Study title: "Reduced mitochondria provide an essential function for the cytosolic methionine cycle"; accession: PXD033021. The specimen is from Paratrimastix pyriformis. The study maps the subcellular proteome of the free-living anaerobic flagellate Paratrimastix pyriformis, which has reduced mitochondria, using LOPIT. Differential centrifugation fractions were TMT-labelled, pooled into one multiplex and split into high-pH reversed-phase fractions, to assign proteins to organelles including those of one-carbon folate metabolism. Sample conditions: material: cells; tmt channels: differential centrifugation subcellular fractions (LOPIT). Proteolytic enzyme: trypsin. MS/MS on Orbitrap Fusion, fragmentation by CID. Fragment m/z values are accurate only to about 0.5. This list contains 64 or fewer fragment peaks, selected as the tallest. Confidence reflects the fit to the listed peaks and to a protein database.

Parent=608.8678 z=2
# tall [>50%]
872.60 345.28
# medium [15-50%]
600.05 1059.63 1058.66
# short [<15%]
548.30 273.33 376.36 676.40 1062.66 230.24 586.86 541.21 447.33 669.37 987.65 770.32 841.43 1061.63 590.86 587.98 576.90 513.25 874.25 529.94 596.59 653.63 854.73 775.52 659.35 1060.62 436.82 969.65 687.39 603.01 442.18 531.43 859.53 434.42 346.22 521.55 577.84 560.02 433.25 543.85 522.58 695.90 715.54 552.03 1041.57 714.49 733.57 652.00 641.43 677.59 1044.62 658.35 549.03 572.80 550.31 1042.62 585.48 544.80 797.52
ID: (+229.16)-DPVQTAK(+229.16)
Confidence: 99%
Alternative assignments: none
PTMs: a TMT 6/10/11-plex tag on the N-terminus and a TMT 6/10/11-plex tag on K7 | Monoisotopic mass: 1215.7229 Da | Share of listed intensity explained: 62% | Cleavages seen: 6 of 6 | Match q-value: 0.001 | Protein: Long chain acyl-CoA synthetase 7 (PAPYR_4319, A0ABQ8UPX8) | Protein positions: 559-565 | Organism: Paratrimastix pyriformis | Observed mass: 1215.721 Da
Peaks accounted for: 345.28 (b1), 376.36 (y1), 436.82 (y6++), 442.18 (b2), 447.33 (y2), 513.25 (a3), 531.43 (y3-NH3), 541.21 (b3), 548.30 (y3), 600.05 (precursor-H2O++), 659.35 (y4-NH3), 669.37 (b4), 676.40 (y4), 677.59 (y4 13C), 770.32 (b5), 775.52 (y5), 841.43 (b6), 872.60 (y6)